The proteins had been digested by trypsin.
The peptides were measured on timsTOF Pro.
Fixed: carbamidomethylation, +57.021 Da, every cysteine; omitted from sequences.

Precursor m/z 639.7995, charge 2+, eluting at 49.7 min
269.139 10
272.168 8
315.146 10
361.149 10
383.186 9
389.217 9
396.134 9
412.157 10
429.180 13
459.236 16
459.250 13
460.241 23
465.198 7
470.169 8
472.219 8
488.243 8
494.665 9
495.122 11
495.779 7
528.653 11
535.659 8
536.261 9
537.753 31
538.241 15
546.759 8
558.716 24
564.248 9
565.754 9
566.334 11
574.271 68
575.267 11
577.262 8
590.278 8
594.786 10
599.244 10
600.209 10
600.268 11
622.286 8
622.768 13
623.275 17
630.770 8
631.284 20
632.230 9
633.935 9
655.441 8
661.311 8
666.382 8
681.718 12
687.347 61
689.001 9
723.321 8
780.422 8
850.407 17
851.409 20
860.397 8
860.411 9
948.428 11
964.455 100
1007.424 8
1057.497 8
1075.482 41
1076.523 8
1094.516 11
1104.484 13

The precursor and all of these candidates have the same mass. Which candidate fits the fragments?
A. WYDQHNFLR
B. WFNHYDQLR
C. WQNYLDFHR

C
Matched fragment ions of the b and y series: 2 for A, 2 for B and 9 for C.

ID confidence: 0.99
Assigned peaks: 964.455 [y_7] | 574.271 [y_4] | 687.347 [y_5] | 1075.482 [y_8-NH3] | 537.753 [y_8-H2O++] | 631.284 [precursor-NH3++] | 850.407 [y_6] | 538.241 [y_8-NH3++] | 1104.484 [b_8] | 429.180 [b_3] | 459.250 [y_3] | 315.146 [b_2] | 412.157 [b_3-NH3] | 546.759 [y_8++]